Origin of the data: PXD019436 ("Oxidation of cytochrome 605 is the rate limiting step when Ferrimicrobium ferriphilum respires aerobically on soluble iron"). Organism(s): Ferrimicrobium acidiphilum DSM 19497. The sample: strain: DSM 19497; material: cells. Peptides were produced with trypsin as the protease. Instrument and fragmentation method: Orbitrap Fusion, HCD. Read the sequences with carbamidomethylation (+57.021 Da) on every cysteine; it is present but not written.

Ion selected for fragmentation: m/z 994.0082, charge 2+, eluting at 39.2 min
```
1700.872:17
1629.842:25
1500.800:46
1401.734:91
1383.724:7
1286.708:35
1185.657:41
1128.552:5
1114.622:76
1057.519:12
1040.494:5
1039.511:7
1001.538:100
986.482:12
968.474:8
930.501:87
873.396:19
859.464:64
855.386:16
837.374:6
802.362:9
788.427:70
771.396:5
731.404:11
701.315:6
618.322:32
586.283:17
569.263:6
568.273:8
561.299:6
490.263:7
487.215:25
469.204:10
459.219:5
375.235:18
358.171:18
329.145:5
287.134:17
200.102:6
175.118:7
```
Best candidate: SAQAEVDTALAAAGLGADSIR (confident)
Elemental formula: C82H139N25O32; Monoisotopic mass: 1986.0018 Da; Matched intensity: 99%; Cleavages seen: 17 of 20; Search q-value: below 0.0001
Fragment ions: 175.12 [y_1] | 375.24 [y_3] | 490.26 [y_4] | 561.30 [y_5] | 618.32 [y_6] | 731.40 [y_7] | 788.43 [y_8] | 859.46 [y_9] | 930.50 [y_10] | 1001.54 [y_11] | 1114.62 [y_12] | 1185.66 [y_13] | 1286.71 [y_14] | 1401.73 [y_15] | 1500.80 [y_16] | 1629.84 [y_17] | 1700.87 [y_18] | 287.13 [b_3] | 358.17 [b_4] | 487.22 [b_5] | 586.28 [b_6] | 701.32 [b_7] | 802.36 [b_8] | 873.40 [b_9] | 986.48 [b_10] | 1057.52 [b_11] | 1128.55 [b_12] | 771.40 [y_8-NH3] | 1383.72 [y_15-H2O] | 469.20 [b_5-H2O] | 568.27 [b_6-H2O] | 855.39 [b_9-H2O] | 968.47 [b_10-H2O] | 1039.51 [b_11-H2O] | 1040.49 [b_11-NH3] | 459.22 [a_5] | 200.10 [internal-AQ] | 329.15 [internal-QAE]